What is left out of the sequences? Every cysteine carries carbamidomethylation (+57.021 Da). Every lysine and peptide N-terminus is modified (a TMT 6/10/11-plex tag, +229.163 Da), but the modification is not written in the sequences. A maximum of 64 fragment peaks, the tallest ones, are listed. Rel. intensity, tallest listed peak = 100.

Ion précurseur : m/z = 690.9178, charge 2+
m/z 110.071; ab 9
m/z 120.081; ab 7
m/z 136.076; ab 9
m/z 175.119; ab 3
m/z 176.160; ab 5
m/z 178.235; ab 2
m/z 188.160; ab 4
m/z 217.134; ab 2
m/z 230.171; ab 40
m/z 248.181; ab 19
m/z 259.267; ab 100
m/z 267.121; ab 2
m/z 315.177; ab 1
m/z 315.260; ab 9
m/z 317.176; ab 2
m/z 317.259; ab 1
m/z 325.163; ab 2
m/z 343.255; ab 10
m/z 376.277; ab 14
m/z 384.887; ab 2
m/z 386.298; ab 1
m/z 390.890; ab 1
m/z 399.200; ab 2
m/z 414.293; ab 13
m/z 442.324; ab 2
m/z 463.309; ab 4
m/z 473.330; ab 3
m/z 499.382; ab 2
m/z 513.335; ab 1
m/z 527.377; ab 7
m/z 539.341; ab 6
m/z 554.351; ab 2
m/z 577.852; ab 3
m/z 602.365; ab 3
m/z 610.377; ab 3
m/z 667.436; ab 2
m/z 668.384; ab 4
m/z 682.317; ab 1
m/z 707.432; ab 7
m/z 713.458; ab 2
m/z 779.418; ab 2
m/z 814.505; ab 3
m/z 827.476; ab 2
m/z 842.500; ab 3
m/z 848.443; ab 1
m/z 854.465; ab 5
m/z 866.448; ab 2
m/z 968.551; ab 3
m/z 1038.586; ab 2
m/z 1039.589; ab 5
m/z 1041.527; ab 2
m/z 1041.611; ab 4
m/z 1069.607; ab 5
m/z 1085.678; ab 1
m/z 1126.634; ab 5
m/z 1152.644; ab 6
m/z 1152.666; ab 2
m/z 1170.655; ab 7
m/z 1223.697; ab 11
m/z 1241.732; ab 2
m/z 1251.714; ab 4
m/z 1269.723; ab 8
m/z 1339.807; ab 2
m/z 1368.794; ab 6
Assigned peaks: 376.28: y1; 539.34: y2; 668.38: y3; 854.47: y4; 1038.59: y6; 343.26: b1; 414.29: b2; 527.38: b3; 713.46: b4; 842.50: b5; 315.26: a1; 386.30: a2; 499.38: a3; 814.51: a5; 136.08: imm Y; 230.17: whole tag
Peptide: IAIWEYK
Confidence in the match: 99%
Calculated mass: 1379.8219 Da | Error: -0.6 ppm | Explained intensity: 32% | Cleavages seen: 6 of 6 | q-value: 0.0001 | Residues whose order the peaks leave open: none

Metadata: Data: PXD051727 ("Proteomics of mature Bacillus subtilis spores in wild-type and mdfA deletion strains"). The analysed material came from Bacillus subtilis PY79. Sample conditions: strain: PY79; material: mature spores; extract: high pH reversed-phase peptide fraction; fraction: 6. The proteins were cleaved with trypsin. MS used: Orbitrap Fusion.